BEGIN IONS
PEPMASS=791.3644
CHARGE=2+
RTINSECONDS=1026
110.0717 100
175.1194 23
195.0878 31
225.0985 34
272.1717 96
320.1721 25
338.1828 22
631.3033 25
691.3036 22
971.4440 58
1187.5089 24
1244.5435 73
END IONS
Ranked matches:
- LSHGSEPQDETEPR | almost certain, 99%
Modified residues: none; Molecular formula: C64H100N20O27; Calculated monoisotopic mass: 1580.7067 Da; Matched intensity: 100%; Cleavages seen: 7 of 13; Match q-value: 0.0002; From protein: Lymphocyte specific protein 1 (LSP1, A0A9L0SA76); Protein positions: 343-356; Observed mass: 1580.714 Da; Order not fixed by the main ion series: L1-S2, S5-E6, P7-D9, E10-E12
Fragment annotation: imm. H (110.0717), y1 (175.1194), HG internal (195.0878), SH internal (225.0985), y2 (272.1717), b3-H2O (320.1721), b3 (338.1828), y5 (631.3033), y12++ (691.3036), y8 (971.4440), y10 (1187.5089), y11 (1244.5435)

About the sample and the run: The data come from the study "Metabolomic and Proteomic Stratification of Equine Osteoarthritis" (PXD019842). Taxon: Equus caballus. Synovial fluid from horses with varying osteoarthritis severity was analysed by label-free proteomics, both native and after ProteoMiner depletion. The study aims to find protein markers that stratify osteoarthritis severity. enzyme=trypsin. Spectra were acquired on Q Exactive.